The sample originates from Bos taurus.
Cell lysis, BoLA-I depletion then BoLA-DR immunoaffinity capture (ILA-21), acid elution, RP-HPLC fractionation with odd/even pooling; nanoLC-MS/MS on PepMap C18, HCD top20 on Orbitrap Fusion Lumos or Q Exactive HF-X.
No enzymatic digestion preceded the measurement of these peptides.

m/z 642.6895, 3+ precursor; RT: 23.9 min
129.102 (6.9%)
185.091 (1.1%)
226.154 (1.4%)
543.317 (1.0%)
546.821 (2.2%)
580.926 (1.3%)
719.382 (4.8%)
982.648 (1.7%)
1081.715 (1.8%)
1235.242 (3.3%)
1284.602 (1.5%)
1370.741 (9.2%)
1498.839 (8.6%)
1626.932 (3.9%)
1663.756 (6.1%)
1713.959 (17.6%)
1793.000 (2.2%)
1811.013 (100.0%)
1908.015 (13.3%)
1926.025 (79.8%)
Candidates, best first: {"DPSKKHMRKVPNGYLR": 0.90}
Elemental formula: C84H140N28O22S; Monoisotopic mass: 1925.0418 Da; Error: +2.5 ppm; Intensity explained: 55%; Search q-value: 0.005
Annotated peaks: a2+ at 185.091, y9-NH3++ at 543.317, y6+ at 719.382, y11+ at 1370.741, y12+ at 1498.839, y13+ at 1626.932, y14+ at 1713.959, y15-H2O+ at 1793.000, y15+ at 1811.013